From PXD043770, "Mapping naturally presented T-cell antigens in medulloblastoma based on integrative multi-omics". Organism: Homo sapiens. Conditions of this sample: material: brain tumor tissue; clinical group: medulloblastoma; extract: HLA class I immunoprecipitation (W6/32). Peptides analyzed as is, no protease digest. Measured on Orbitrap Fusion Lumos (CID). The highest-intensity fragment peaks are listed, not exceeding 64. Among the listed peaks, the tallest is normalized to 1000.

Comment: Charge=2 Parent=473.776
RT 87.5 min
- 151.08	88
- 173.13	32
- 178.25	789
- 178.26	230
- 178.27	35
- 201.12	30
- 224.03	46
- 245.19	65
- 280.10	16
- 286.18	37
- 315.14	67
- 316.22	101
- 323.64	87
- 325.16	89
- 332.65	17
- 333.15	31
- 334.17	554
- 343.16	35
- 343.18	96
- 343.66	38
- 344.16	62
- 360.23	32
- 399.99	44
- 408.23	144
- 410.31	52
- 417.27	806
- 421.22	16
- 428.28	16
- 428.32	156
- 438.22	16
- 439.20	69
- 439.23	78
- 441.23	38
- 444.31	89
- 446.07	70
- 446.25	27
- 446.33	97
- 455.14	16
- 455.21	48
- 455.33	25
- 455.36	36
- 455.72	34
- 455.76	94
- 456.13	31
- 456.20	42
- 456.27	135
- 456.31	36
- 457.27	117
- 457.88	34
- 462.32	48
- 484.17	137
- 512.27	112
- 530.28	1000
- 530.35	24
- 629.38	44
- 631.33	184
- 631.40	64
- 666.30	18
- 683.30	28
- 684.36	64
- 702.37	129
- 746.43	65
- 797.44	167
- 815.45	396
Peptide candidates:
1) SITDITALL [99%]
Modifications: none
Bond coverage: 6 of 8
Species: Homo sapiens
Ions assigned: a2+ = 173.13 | b2+ = 201.12 | y2+ = 245.19 | internal ITA = 286.18 | y3+ = 316.22 | y4+ = 417.27 | b5-H2O+ = 512.27 | b5+ = 530.28 | y5+ = 530.35 | b6+ = 631.33 | b7-H2O+ = 684.36 | b7+ = 702.37 | y7+ = 746.43 | b8-H2O+ = 797.44 | b8+ = 815.45